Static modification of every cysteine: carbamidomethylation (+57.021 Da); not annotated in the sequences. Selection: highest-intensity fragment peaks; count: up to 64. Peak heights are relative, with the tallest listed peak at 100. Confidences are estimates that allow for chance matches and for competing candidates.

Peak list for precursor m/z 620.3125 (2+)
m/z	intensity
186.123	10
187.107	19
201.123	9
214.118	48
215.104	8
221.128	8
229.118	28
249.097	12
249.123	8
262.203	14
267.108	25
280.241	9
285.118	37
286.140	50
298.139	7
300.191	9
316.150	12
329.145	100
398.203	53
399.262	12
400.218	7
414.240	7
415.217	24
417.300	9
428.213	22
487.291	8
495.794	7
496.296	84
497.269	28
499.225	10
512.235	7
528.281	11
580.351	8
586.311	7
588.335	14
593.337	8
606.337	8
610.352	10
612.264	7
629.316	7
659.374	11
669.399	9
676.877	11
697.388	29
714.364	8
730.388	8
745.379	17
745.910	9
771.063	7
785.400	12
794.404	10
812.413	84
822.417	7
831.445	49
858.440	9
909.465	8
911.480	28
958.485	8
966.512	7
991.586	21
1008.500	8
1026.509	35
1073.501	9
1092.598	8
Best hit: (carb)-GLDVDSLVIEH
Assignment confidence: confident
Competing matches: none found
Formula: C53H86N14O20
Theoretical neutral mass: 1238.6143 Da
Error: -3.1 ppm
Share of listed intensity explained: 55%
Protein: Large ribosomal subunit protein uL22 (RPL17, P18621)
Location: 106-116
Observed mass: 1238.610 Da
Residues whose order the peaks leave open: G1-L2, E10-H11
Peak labels:
186.123	10	a2
187.107	19	int(DV-CO)
201.123	9	int(SL)
214.118	48	b2
215.104	8	int(DV)
221.128	8	?
229.118	28	int(LD)
249.097	12	?
249.123	8	?
262.203	14	?
267.108	25	y2-H2O
280.241	9	?
285.118	37	y2
286.140	50	?
298.139	7	int(DSL-H2O)
300.191	9	int(SLV)
316.150	12	int(DSL)
329.145	100	b3
398.203	53	y3
399.262	12	?
400.218	7	a4
414.240	7	?
415.217	24	int(VDSL)
417.300	9	?
428.213	22	b4
487.291	8	?
495.794	7	?
496.296	84	?
497.269	28	y4
499.225	10	?
512.235	7	?
528.281	11	?
580.351	8	?
586.311	7	?
588.335	14	?
593.337	8	?
606.337	8	?
610.352	10	y5
612.264	7	b6-H2O
629.316	7	?
659.374	11	?
669.399	9	?
676.877	11	?
697.388	29	y6
714.364	8	?
730.388	8	?
745.379	17	?
745.910	9	?
771.063	7	?
785.400	12	?
794.404	10	y7-H2O
812.413	84	y7
822.417	7	?
831.445	49	?
858.440	9	?
909.465	8	?
911.480	28	y8
958.485	8	?
966.512	7	?
991.586	21	?
1008.500	8	y9-H2O
1026.509	35	y9
1073.501	9	?
1092.598	8	?

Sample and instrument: The origin of the sample is Homo sapiens. Sample conditions: strain: BT-474; material: cultured breast cancer cells; extract: full proteome, hydrophilic strong anion exchange fractionation; fraction: 21. For these spectra the fragmentation method was HCD.